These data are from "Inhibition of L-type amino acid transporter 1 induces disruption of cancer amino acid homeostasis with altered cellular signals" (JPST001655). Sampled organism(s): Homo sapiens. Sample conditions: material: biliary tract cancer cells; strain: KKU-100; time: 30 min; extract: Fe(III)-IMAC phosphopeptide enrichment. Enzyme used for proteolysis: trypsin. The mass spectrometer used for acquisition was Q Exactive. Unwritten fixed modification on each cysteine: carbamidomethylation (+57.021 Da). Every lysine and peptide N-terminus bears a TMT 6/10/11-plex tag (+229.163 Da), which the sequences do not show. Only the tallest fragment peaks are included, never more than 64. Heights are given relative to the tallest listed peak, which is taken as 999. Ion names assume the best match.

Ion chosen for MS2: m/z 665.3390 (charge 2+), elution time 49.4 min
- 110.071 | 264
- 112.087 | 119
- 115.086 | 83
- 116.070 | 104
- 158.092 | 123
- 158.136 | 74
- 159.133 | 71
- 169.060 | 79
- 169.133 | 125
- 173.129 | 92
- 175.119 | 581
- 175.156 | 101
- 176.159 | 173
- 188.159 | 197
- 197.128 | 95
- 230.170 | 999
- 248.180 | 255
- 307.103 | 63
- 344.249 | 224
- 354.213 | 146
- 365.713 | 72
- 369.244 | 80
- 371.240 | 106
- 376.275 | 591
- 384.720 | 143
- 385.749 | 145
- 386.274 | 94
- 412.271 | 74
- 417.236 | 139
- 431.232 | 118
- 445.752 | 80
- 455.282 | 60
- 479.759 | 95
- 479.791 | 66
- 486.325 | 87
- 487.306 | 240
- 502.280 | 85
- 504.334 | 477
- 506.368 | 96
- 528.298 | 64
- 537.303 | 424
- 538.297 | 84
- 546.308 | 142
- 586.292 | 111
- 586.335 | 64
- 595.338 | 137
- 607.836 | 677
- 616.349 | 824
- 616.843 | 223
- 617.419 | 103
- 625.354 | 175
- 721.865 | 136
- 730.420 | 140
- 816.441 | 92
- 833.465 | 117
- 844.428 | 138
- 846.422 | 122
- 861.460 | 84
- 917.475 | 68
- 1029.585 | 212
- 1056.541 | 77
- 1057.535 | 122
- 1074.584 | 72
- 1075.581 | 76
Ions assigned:
- y1 +R, 175.119
- y3 +PV, 371.240
- y4 +M, 502.280
- b1 +R, 386.274
- y1-NH3, 158.092
- y3-NH3, 354.213
- y7-H3PO4, 846.422
- b4-H3PO4, 730.420
- b4-H3PO4++, 365.713
- b5-H3PO4, 861.460
- b5-H3PO4++, 431.232
- b6-H3PO4++, 479.759
- precursor-H3PO4++, 616.349
- immonium R-NH3, 112.087
- tag ion, 230.170
Peptide call: RFQS[Phospho]MPVR
Estimated confidence: 99%
Runners-up: n/a
Molecular formula: C52[13C]4H94N16[15N]O16PS
Mass error: +0.5 ppm
Intensity explained: 33%
Cleavages seen: 4 of 7
Source protein: M-phase inducer phosphatase 2 (CDC25B, P30305)